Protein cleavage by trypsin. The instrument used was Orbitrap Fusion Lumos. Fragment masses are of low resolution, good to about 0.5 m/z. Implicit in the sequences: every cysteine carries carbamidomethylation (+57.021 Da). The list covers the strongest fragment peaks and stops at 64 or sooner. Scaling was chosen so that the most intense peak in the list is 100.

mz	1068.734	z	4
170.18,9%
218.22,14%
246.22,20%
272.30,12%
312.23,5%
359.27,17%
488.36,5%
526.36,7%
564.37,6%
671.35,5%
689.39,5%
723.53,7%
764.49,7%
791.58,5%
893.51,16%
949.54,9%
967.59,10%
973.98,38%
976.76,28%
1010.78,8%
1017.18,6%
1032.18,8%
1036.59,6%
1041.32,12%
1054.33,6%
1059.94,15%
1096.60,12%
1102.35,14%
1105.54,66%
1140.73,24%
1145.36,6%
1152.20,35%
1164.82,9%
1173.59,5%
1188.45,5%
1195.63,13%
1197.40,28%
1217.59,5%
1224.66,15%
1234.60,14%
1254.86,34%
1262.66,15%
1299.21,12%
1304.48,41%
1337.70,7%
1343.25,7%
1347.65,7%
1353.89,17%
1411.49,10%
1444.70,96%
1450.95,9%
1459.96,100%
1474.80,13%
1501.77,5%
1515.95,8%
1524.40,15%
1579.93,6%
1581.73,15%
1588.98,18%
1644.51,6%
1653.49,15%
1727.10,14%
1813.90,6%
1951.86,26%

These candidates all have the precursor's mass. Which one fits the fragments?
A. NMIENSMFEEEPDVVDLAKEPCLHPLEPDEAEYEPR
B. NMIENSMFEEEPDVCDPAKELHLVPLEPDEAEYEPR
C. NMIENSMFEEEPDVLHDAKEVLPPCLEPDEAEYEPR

A; NMIENSMFEEEPDVVDLAKEPCLHPLEPDEAEYEPR. Matched b and y ions per candidate: 36 for A, 28 for B and 27 for C.

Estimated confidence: 99%
Peaks accounted for: {"a(2)": 218.22, "b(2)": 246.22, "y(2)": 272.30, "b(3)": 359.27, "b(4)": 488.36, "y(4)": 564.37, "b(6)-H2O": 671.35, "b(6)": 689.39, "y(6)": 764.49, "y(13)²⁺": 791.58, "y(7)": 893.51, "y(16)²⁺": 976.76, "y(17)²⁺": 1041.32, "y(27)³⁺": 1059.94, "y(9)": 1105.54, "y(19)²⁺": 1140.73, "y(30)³⁺": 1195.63, "y(20)²⁺": 1197.40, "y(10)-NH3": 1217.59, "y(31)³⁺": 1224.66, "y(10)": 1234.60, "y(21)²⁺": 1254.86, "y(32)³⁺": 1262.66, "y(22)²⁺": 1304.48, "y(34)³⁺": 1343.25, "y(11)": 1347.65, "y(23)²⁺": 1353.89, "y(24)²⁺": 1411.49, "y(12)": 1444.70, "y(25)-H2O²⁺": 1450.95, "y(25)²⁺": 1459.96, "y(26)²⁺": 1524.40, "y(27)-H2O²⁺": 1579.93, "y(13)": 1581.73, "y(27)²⁺": 1588.98, "y(28)-H2O²⁺": 1644.51, "y(28)²⁺": 1653.49, "y(29)²⁺": 1727.10, "y(16)": 1951.86}